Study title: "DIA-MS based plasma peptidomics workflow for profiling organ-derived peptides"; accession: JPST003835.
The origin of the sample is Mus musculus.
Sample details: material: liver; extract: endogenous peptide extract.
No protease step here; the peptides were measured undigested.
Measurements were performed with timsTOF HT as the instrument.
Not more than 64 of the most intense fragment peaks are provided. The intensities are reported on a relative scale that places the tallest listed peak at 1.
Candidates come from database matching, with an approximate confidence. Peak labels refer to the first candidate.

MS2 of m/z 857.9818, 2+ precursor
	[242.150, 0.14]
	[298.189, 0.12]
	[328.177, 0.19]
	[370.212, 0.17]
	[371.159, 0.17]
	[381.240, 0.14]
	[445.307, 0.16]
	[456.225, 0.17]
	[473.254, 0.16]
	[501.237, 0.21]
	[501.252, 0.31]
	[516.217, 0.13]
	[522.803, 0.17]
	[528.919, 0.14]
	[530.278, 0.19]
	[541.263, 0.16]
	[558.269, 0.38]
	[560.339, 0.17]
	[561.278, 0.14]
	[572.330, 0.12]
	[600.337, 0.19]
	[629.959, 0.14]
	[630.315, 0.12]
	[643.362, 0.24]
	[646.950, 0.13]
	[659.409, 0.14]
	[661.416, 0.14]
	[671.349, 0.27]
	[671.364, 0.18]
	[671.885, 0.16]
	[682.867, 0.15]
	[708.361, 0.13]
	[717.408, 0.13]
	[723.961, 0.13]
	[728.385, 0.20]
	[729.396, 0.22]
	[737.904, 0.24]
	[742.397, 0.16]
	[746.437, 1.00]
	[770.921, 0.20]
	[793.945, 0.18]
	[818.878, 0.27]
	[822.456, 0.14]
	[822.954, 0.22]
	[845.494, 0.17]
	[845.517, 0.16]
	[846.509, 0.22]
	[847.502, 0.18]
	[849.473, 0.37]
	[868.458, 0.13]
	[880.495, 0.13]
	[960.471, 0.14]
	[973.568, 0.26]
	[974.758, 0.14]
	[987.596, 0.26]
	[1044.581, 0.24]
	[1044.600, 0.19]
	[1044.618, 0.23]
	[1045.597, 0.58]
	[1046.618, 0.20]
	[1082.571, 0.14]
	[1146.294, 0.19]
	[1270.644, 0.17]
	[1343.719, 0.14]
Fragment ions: 242.150 -> b3; 445.307 -> y4; 473.254 -> a6; 501.252 -> b6; 522.803 -> y10(2+); 530.278 -> a7; 558.269 -> b7; 560.339 -> y5; 643.362 -> a8; 659.409 -> y6; 671.349 -> b8; 671.885 -> y14(2+); 728.385 -> b16(2+); 742.397 -> b9; 746.437 -> y7; 793.945 -> y16(2+); 822.456 -> y17(2+); 822.954 -> y17(2+) M+1; 845.517 -> y8; 849.473 -> precursor-17(2+); 973.568 -> y9; 1044.600 -> y10; 1270.644 -> b14
Best match: AGLMGAGIAQVSVDKGLK
Match probability: 99%
Mods: none; Theoretical neutral mass: 1713.9447 Da; Precursor mass error: +2.5 ppm; Bonds covered: 14 of 17; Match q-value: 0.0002; Species: Mus musculus